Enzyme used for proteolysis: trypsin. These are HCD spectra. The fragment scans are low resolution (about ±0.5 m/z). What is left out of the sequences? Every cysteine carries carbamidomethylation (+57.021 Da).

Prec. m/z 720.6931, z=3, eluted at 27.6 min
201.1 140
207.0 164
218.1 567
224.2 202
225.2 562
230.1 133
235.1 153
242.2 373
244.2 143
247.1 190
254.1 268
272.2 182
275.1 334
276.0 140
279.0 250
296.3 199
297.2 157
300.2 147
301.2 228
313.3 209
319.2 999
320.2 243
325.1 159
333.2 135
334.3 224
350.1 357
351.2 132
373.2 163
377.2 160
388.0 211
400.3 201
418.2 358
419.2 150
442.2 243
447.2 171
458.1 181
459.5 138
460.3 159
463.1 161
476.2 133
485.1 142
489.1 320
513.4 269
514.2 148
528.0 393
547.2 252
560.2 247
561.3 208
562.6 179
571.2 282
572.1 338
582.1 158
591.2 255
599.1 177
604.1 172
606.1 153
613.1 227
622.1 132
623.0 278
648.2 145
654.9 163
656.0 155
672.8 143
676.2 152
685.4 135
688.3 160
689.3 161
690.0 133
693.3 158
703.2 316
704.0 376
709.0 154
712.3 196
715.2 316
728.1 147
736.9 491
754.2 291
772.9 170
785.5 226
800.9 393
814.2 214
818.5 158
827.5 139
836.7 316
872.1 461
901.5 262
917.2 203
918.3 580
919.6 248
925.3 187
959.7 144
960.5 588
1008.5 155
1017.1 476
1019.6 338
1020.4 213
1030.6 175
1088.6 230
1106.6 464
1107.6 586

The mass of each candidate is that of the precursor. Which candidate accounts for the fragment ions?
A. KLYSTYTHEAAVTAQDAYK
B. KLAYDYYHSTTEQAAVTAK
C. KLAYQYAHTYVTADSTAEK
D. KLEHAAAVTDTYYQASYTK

The answer is B. A count of matched b and y ions gives 6 for A, 29 for B, 7 for C and 3 for D.

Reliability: 99%
Ion assignments:
y2-NH3	201.1
y2	218.1
b2-H2O	224.2
b2-NH3	225.2
b2	242.2
b5^2 or b3-NH3	296.3
y3-H2O	301.2
b3	313.3
y3	319.2
y4	418.2
b4	476.2
b8^2	528.0
b9^2	571.2
b5	591.2
y7	688.3
y13^2	704.0
b12^2	736.9
y14^2	785.5
b13^2	800.9
b14^2	836.7
b15^2	872.1
y10	1019.6
y10 isotope	1020.4
y11	1106.6